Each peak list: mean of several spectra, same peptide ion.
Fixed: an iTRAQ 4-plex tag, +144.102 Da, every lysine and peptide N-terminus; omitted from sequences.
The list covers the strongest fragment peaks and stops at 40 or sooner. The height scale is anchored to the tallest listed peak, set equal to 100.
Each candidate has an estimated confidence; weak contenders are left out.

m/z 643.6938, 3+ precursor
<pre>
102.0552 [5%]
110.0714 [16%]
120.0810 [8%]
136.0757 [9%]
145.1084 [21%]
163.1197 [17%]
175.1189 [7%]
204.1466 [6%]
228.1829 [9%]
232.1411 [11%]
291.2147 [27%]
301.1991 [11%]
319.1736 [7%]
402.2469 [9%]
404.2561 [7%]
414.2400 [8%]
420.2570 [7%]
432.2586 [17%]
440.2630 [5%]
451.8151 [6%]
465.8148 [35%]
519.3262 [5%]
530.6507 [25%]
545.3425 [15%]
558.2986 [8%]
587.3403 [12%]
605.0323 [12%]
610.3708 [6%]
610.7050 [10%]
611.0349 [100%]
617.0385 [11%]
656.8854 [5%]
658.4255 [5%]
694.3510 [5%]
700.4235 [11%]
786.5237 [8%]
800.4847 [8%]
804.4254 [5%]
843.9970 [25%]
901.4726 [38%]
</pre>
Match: SSILIKPSES(+79.97)VEK
Estimated confidence: 65%
Close rivals: SSILIKPS(+79.97)ESVEK, probability 30%
Protein's organism: Mus musculus
Assigned peaks under the best match: precursor-H3PO4(3+) 611.03 | y7-H3PO4 901.47 | b6(2+) 465.81 | y1 291.21 | intact tag 145.11 | b3 432.26 | b4 545.34 | y8-H3PO4(2+) 587.34 | b1 232.14 | y10-H3PO4(2+) 700.42 | y2-H2O 402.25 | y12-H3PO4(2+) 800.48 | y2 420.26 | b2 319.17 | a1 204.15 | y3 519.33 | b10-H3PO4(2+) 656.89 | E immonium 102.06 | y6-H3PO4 804.43 | b5 658.43

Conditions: organism=Mus musculus. The peptide ions were fragmented by HCD.